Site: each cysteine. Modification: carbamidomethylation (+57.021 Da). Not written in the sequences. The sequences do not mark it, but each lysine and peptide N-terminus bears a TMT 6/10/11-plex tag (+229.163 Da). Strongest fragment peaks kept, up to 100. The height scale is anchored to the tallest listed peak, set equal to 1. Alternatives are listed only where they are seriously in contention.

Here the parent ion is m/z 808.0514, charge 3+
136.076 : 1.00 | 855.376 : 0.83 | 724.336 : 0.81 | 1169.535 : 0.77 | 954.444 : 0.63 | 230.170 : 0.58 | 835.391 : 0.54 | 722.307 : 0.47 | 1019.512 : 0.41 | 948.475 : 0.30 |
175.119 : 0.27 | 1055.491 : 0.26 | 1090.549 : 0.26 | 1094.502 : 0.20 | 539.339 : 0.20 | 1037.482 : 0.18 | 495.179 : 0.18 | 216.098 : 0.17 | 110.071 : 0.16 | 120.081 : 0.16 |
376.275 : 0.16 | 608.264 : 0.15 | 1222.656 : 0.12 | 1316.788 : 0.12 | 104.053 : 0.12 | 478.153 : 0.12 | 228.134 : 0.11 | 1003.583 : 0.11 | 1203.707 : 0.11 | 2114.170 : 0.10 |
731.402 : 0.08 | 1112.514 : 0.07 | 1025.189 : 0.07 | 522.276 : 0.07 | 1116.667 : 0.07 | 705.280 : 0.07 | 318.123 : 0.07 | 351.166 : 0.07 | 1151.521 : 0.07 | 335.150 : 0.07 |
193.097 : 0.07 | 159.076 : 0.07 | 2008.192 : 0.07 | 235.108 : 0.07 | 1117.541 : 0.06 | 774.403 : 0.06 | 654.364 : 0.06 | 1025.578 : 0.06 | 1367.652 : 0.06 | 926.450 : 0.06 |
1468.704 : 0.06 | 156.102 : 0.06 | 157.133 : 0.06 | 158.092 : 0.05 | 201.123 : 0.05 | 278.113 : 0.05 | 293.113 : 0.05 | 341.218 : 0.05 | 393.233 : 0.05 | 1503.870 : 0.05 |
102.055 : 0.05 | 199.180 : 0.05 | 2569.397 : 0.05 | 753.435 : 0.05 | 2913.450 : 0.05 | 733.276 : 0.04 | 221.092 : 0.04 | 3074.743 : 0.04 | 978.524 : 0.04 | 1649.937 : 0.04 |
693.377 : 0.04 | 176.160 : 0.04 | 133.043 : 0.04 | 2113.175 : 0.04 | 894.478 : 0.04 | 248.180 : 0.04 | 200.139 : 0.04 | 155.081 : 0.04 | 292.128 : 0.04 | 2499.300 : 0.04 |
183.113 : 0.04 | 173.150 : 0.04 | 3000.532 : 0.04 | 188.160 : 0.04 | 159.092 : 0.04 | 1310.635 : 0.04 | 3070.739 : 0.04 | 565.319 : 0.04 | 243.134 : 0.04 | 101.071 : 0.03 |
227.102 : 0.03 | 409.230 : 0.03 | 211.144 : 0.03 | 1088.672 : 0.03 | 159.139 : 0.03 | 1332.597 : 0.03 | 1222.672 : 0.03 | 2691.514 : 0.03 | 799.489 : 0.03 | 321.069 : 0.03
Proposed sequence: YESDMVTGGYAALINLCCR
Estimated probability: 99%
Next best: none close
Mass error: -0.3 ppm | Explained intensity: 75% | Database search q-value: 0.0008 | Measured neutral mass: 2421.132 Da
Assigned peaks: 136.08 (Imm-Y) | 855.38 (b5) | 724.34 (b4) | 1169.54 (b9) | 954.44 (b6) | 230.17 (tag ion) | 835.39 (y6) | 722.31 (y5) | 1019.51 (y8) | 948.48 (y7) | 175.12 (y1) | 1055.49 (b7) | 1090.55 (y9) | 1094.50 (b8-H2O) | 1037.48 (b7-H2O) | 495.18 (y3) | 216.10 (internal-TGG) | 608.26 (y4) | 104.05 (Imm-M) | 478.15 (y3-NH3) | 228.13 (internal-IN) | 1112.51 (b8) | 522.28 (b2) | 705.28 (y5-NH3) | 318.12 (y2-NH3) | 1151.52 (b9-H2O) | 335.15 (y2) | 193.10 (internal-GY-CO) | 159.08 (internal-TG) | 235.11 (internal-YA) | 1367.65 (y12) | 926.45 (a6) | 1468.70 (y13) | 158.09 (y1-NH3) | 201.12 (internal-VT) | 278.11 (internal-GGY) | 341.22 (internal-LIN) | 393.23 (b1) | 102.06 (Imm-E) | 221.09 (internal-GY) | 133.04 (Imm-C(cam)) | 200.14 (internal-IN-CO) | 292.13 (internal-GYA) | 183.11 (internal-VT-H2O) | 1310.64 (y11) | 1332.60 (b10) | 321.07 (internal-CC)

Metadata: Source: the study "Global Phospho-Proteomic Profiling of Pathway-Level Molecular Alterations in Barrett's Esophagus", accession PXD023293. The sample was obtained from Homo sapiens. Conditions of this sample: material: esophageal biopsy; multiplexed: Barrett's esophagus, paired adjacent normal and non-Barrett's control biopsies. The peptides result from digestion with trypsin. Instrument: Q Exactive HF-X. The software merged each recognised isotope cluster into one peak at charge 1.